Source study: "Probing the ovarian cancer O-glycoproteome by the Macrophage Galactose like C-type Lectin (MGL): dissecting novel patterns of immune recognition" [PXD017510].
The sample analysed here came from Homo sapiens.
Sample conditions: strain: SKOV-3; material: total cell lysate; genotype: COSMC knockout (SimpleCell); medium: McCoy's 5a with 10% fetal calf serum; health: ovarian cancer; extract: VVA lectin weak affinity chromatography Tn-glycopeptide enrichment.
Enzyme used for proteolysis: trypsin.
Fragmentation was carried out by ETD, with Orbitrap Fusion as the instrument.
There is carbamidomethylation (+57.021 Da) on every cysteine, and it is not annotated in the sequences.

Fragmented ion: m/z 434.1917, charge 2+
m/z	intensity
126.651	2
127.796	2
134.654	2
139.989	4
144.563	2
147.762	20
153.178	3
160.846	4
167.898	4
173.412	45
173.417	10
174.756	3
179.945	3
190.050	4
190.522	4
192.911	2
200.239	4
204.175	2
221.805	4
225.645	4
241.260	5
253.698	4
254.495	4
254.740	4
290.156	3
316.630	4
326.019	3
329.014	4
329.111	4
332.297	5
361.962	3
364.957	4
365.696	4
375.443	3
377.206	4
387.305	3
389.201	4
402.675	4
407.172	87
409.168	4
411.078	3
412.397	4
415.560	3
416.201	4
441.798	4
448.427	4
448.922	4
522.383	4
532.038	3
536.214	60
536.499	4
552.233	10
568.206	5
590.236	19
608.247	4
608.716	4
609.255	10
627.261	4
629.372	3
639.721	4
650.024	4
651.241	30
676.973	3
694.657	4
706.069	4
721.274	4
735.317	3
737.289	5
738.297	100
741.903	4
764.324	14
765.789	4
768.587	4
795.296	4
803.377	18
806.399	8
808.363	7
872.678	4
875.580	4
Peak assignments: 552.233 y4; 407.172 z3 +M[+15.9949]EK; 536.214 z4 +E; 651.241 z5 +D; 764.324 z6 +L; 609.255 c5; 738.297 c6 +E; 608.247 c5-H; 737.289 c6-H
Peptide call: SLDEM[+15.9949]EK 0.99
Modifications: oxidation on M5; Chemical formula: C34H58N8O16S; Theoretical neutral mass: 866.3691 Da; Precursor mass error: -0.3 ppm; Explained intensity: 48%; Cleavages seen: 6 of 6; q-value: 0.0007; From protein: Splicing factor, proline- and glutamine-rich (SFPQ, P23246); Protein's organism: Homo sapiens